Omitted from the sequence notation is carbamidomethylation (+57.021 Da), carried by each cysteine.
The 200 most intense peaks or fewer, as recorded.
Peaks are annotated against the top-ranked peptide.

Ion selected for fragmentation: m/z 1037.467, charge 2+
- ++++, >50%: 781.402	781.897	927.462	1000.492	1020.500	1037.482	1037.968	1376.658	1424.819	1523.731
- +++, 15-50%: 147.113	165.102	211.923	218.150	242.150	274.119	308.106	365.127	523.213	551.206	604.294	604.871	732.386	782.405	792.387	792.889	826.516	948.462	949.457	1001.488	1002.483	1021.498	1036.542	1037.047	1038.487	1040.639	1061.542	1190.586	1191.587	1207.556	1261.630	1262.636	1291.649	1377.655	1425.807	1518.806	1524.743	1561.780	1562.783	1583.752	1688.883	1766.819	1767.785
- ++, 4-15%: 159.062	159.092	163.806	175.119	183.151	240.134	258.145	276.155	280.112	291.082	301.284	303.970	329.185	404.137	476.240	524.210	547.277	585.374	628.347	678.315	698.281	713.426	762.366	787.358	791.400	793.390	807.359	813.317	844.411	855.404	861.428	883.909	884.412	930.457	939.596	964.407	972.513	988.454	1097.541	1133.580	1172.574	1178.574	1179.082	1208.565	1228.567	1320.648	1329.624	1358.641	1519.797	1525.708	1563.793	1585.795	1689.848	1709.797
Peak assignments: 147.113 y1, 159.092 imm(W), 218.150 y2, 280.112 a2, 308.106 b2, 329.185 y3-H2O, 365.127 b3, 404.137 int(CGW), 476.240 y4, 523.213 a4, 547.277 y5, 551.206 b4, 604.294 y6, 698.281 b5, 732.386 y7, 762.366 y14²⁺, 844.411 y8-NH3, 855.404 y15²⁺, 861.428 y8, 883.909 y16²⁺, 884.412 y16²⁺ iso1, 930.457 y9-H2O, 948.462 y9, 949.457 y9 iso1, 964.407 b17²⁺, 1061.542 y10, 1172.574 y11-H2O, 1190.586 y11, 1191.587 y11 iso1, 1261.630 y12, 1262.636 y12 iso1, 1358.641 y13-H2O, 1376.658 y13, 1377.655 y13 iso1, 1523.731 y14, 1524.743 y14 iso1, 1709.797 y15, 1766.819 y16
Matches:
  FCGWFDAELSEKGAEEAK	99%
Modifications: only the fixed ones | Chemical formula: C92H132N22O31S | Cleavages seen: 15 of 17 | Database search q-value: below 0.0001 | Organism: Mus musculus | Measured neutral mass: 2072.919 Da | Order not fixed by the main ion series: F1-C2

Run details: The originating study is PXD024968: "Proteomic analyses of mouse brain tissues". The sample material stems from Mus musculus. The study examines brain proteome changes in a creatine transporter (Slc6a8) knockout mouse model of creatine transporter deficiency and the effect of intranasal dodecyl creatine ester treatment. Label-free proteomics was done on cortex, hippocampus, cerebellum, brain stem and muscle from wild-type, vehicle-treated knockout and treated knockout mice (8 per group). This run set holds vehicle-treated knockout and wild-type mice. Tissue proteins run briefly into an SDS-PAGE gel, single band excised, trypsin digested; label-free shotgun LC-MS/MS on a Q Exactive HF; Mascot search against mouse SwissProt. The enzyme used for digestion was trypsin. Recorded with HCD fragmentation (instrument: Q Exactive HF).